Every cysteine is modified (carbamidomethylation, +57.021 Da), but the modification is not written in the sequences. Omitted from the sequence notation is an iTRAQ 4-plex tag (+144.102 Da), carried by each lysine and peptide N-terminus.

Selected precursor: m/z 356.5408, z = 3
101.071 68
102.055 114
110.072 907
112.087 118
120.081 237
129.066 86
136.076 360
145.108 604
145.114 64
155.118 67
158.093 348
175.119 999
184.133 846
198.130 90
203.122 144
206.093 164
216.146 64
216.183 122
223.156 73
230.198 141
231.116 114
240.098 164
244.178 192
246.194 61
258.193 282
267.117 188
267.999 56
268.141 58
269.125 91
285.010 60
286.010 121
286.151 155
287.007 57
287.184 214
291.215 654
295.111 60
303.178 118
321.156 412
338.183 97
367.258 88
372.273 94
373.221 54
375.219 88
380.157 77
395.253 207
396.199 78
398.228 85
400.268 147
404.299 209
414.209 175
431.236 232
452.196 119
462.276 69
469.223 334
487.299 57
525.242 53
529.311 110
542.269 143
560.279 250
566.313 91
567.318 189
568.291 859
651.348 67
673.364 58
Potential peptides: {"LHLEQQR": "near certain"}
Theoretical neutral mass: 1066.6005 Da | Precursor mass error: +0.0 ppm | Cleavages seen: 6 of 6 | From protein: Cilia- and flagella-associated protein 58 (Cfap58, B2RW38) | Position in protein: 543-549 | Protein's organism: Mus musculus
Ions assigned: 101.071 immonium Q; 102.055 immonium E; 110.072 immonium H; 112.087 immonium R-NH3; 145.108 whole tag; 158.093 y1-NH3; 175.119 y1; 198.130 b2++; 230.198 a1; 258.193 b1; 286.151 y2-NH3; 303.178 y2; 367.258 a2; 395.253 b2; 414.209 y3-NH3; 431.236 y3; 542.269 y4-H2O; 560.279 y4; 673.364 y5

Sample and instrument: The sample was prepared from Mus musculus. Conditions of this sample: material: sperm; itraq mix: Cmtm4 knockout and wild type. Proteolytic enzyme: trypsin. For these measurements the instrument was Q Exactive.